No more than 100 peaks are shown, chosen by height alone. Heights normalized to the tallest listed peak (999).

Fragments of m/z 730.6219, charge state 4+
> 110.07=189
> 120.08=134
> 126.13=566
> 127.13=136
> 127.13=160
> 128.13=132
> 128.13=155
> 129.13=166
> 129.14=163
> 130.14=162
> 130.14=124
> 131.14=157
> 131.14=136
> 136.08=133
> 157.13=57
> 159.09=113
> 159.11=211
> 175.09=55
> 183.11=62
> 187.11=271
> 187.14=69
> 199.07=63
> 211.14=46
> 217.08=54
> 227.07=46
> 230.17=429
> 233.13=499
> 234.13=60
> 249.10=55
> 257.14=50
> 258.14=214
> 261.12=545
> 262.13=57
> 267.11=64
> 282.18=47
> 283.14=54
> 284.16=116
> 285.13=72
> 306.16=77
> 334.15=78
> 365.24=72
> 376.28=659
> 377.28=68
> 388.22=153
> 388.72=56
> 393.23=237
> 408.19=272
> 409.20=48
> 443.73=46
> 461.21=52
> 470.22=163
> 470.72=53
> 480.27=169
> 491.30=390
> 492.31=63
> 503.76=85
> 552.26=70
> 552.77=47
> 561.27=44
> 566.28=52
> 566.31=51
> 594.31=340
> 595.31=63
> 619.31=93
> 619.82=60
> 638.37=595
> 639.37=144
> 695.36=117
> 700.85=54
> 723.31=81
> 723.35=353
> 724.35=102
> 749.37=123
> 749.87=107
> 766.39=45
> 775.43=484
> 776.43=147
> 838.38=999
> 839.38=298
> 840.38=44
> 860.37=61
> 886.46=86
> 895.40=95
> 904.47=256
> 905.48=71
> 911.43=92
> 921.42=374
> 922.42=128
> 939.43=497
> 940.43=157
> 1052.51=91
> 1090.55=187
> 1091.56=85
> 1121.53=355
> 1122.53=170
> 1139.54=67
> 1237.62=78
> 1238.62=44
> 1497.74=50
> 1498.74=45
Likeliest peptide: [+229.1629]-YSNEDTLSVALPYFWEHFDK[+229.1629]
Certainty: 0.99
Formula: C132[13C]8H197N27[15N]2O39 | Calculated monoisotopic mass: 2918.4533 Da | Matched intensity: 93% | Cleavages seen: 17 of 19 | Taxon: Homo sapiens | Precursor neutral mass: 2918.458 Da | Order taken from the database: V9-L11
What each peak is:
  838.38 b5
  376.28 y1
  638.37 y3
  126.13 reporter
  261.12 int(PY)
  233.13 int(PY-CO)
  939.43 b6
  775.43 y4
  230.17 cleaved tag
  491.30 y2
  921.42 b6-H2O
  1121.53 b8-H2O
  723.35 b4
  594.31 b3
  839.38 b5 iso1
  408.19 int(PYF)
  187.11 int(SV)
  904.47 y5
  393.23 b1
  258.14 int(SVA)
  159.11 int(SV-CO)
  110.07 Imm-H
  1090.55 y6
  1122.53 b8-H2O iso1
  480.27 b2
  129.13 reporter
  129.14 reporter
  130.14 reporter
  127.13 reporter
  131.14 reporter
  940.43 b6 iso1
  128.13 reporter
  388.22 y4++
  776.43 y4 iso1
  639.37 y3 iso1
  127.13 reporter
  131.14 reporter
  120.08 Imm-F
  136.08 Imm-Y
  128.13 reporter
  922.42 b6-H2O iso1
  130.14 reporter
  749.37 y9++
  695.36 a4
  159.09 Imm-W
  749.87 y9++ iso1
  724.35 b4 iso1
  619.31 y7++
  911.43 a6
  1052.51 b7
  886.46 y5-H2O
  1091.56 y6 iso1
  723.31 int(PYFWE)
  334.15 int(FW)
  1237.62 y7
  306.16 int(FW-CO)
  365.24 a1
  285.13 int(HF)
  905.48 y5 iso1
  377.28 y1 iso1
  1139.54 b8
  267.11 int(EH)
  595.31 b3 iso1
  199.07 int(DT-H2O)
  492.31 y2 iso1
  860.37 int(PYFWEH)
  234.13 int(PY-CO) iso1
  619.82 y7++ iso1
  262.13 int(PY) iso1
  388.72 y4++ iso1
  249.10 int(EH-H2O)
  217.08 int(DT)
  700.85 y8++
  566.31 a3
  257.14 int(HF-CO)
  1497.74 y9
  409.20 int(PYF) iso1
  282.18 int(ALP)
  443.73 y5-H2O++
  211.14 int(LP)
  1498.74 y9 iso1
  1238.62 y7 iso1
  840.38 b5 iso2

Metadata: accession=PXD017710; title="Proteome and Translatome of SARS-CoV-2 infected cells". Organism of origin: Homo sapiens. Conditions of this sample: run type: fraction series; material: cells; fraction: 5. The protease here was trypsin. The instrument in this experiment was Q Exactive HF; ions were fragmented by HCD.